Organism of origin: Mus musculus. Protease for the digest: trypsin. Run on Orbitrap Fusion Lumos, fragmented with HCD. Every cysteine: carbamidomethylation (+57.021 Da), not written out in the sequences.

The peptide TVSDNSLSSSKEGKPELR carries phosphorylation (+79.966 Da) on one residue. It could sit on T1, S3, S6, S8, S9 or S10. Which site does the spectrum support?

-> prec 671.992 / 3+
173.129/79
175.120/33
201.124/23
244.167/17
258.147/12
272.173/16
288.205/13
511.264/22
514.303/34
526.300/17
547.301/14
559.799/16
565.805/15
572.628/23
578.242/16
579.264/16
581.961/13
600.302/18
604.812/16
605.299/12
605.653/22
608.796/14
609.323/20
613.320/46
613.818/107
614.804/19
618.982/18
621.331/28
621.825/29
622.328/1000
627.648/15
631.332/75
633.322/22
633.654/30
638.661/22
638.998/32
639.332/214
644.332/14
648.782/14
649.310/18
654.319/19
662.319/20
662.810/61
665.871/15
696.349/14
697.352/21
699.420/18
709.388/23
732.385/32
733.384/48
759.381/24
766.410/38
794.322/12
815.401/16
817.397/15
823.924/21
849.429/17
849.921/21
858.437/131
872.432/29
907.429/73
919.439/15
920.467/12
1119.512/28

TVS(+79.97)DNSLSSSKEGKPELR, modified at S3. The observation of b2 at 201.124 and y16(2+) at 907.429 is consistent with S3 and inconsistent with T1. The assignment to S3 agrees with y13(2+) at 709.388, y14(2+) at 766.410 and y15(2+) at 823.924, while the assignment to S6 does not. A modification at S3 accounts for y13(2+) at 709.388, y14(2+) at 766.410 and y15(2+) at 823.924, whereas one at S8 does not.

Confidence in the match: very strong
Interpreted peaks:
175.120 y1
288.205 y2
514.303 y4
699.420 y6
565.805 y10(2+)
609.323 y11(2+)
665.871 y12(2+)
709.388 y13(2+)
766.410 y14(2+)
823.924 y15(2+)
907.429 y16(2+)
201.124 b2
815.401 y15-NH3(2+)
858.437 y16-H3PO4(2+)
173.129 a2
639.332 prec-H3PO4(3+)